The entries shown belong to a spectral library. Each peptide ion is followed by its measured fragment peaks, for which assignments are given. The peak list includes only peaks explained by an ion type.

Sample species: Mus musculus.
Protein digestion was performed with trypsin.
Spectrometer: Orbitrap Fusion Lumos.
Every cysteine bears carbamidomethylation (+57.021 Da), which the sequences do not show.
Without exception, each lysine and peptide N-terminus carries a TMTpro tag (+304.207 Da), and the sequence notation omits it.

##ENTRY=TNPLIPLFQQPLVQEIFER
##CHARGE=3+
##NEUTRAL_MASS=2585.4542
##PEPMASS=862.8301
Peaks
101.071	4 <imm. Q>
120.082	26 <imm. F>
175.120	13 <y1>
183.150	38 <internal-PL-CO>
211.146	33 <internal-PL>
257.127	4 <internal-QQ>
276.137	8 <internal-FQ>
304.166	3 <y2>
358.214	9 <internal-PLF>
406.264	11 <b1>
451.233	8 <y3>
486.274	6 <internal-PLFQ>
492.311	4 <a2>
502.296	3 <b2-H2O>
520.308	100 <b2>
564.318	8 <y4>
567.318	6 <internal-PLVQE>
614.333	5 <internal-PLFQQ>
617.358	13 <b3>
693.362	7 <y5>
702.448	22 <a4>
712.439	7 <b4-H2O>
713.428	4 <b4-NH3>
730.445	64 <b4>
815.532	8 <a5>
821.420	11 <y6>
843.529	43 <b5>
920.486	8 <y7>
1033.566	5 <y8>
1130.630	50 <y9>
1258.696	8 <y10>
1533.825	3 <y12>
1534.821	4 <y12 13C>
1743.948	8 <y14>
END
Reliability: very strong, 99%